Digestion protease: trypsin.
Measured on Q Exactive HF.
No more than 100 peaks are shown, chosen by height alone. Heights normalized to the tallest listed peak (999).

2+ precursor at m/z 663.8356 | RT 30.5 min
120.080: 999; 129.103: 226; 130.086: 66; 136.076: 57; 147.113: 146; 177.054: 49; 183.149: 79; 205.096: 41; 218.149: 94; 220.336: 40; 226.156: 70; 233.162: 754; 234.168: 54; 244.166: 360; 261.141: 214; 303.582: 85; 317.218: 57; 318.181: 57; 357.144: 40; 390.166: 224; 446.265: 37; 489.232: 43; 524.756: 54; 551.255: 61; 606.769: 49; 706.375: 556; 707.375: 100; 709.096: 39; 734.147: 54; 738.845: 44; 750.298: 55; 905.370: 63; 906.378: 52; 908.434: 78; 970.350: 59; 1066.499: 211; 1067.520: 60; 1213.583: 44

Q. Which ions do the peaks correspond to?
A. y1 147.113, y2 218.149, y3 317.218, y4 446.265, y6 706.375, y8 908.434, y10 1066.499, y11 1213.583, b3 318.181, y1-H2O 129.103, y1-NH3 130.086, y10-H2O²⁺ 524.756, a2 233.162, int FG 205.096, int PYE 390.166, int PYEV 489.232, imm. F 120.080, imm. Y 136.076, a2+i 234.168, y6+i 707.375

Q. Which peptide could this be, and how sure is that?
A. IFGTSDPYEVAK
Probability correct: 99%

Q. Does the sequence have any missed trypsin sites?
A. Missed sites: 0.